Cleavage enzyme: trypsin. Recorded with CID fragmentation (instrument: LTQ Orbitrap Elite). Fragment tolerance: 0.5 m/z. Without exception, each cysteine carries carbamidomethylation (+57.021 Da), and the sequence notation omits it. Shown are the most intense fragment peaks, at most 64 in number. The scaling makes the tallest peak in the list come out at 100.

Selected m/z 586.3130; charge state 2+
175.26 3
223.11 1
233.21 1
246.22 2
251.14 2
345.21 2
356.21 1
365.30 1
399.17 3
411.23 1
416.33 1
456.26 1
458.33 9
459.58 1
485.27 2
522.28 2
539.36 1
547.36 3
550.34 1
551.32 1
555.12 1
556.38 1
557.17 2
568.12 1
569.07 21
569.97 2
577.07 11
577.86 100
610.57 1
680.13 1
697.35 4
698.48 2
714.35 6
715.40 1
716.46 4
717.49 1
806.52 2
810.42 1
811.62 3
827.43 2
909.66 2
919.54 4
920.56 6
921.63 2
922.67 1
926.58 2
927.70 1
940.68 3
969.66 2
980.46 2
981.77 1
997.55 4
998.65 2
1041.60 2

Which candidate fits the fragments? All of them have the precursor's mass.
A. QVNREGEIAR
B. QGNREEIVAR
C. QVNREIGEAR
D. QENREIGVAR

Best fit: B

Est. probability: 99%
Peak annotations: 175.26 = y1 | 458.33 = y4 | 577.07 = precursor-H2O++ | 697.35 = b6-NH3 | 714.35 = b6 | 715.40 = b6 iso1 | 716.46 = y6 | 717.49 = y6 iso1 | 926.58 = b8 | 927.70 = b8 iso1 | 997.55 = b9 | 998.65 = b9 iso1